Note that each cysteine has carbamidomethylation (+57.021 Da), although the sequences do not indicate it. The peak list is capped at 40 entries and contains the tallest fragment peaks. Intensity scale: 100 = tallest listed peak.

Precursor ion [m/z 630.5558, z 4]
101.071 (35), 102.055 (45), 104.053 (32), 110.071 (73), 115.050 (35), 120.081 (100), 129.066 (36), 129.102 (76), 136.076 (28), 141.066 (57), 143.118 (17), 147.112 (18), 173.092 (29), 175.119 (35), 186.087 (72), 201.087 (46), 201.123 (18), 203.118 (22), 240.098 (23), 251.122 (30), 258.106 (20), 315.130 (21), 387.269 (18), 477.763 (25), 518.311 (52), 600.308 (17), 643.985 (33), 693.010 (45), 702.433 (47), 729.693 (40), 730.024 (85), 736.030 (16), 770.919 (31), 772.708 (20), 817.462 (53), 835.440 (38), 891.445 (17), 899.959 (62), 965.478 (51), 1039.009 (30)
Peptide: GGAEQFMEETERSLHDAIMIVR - 0.99
Mods: none
Formula: C106H171N31O36S2
Matched intensity: 74%
Organism: Homo sapiens
Order not shown by the fragments: T10-L14, A17-I18, I20-V21
Fragment matches: imm. Q = 101.071, imm. E = 102.055, imm. M = 104.053, imm. H = 110.071, b(2)+ = 115.050, imm. F = 120.081, int GA = 129.066, int AE-CO = 173.092, y(1)+ = 175.119, b(3)+ = 186.087, int AE = 201.087, int SL = 201.123, int EQ-H2O = 240.098, int EQ = 258.106, b(4)+ = 315.130, y(3)+ = 387.269, y(8)++ = 477.763, y(4)+ = 518.311, y(15)+++ = 600.308, y(16)+++ = 643.985, y(17)+++ = 693.010, y(6)+ = 702.433, y(13)++ = 770.919, y(7)+ = 817.462, y(14)++ = 835.440, y(15)-NH3++ = 891.445, y(15)++ = 899.959, y(16)++ = 965.478, y(17)++ = 1039.009

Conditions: In terms of species, the sample is from Homo sapiens. Recorded for this sample: material: ejaculated spermatozoa. Cleaved with trypsin. How were the ions fragmented? By HCD.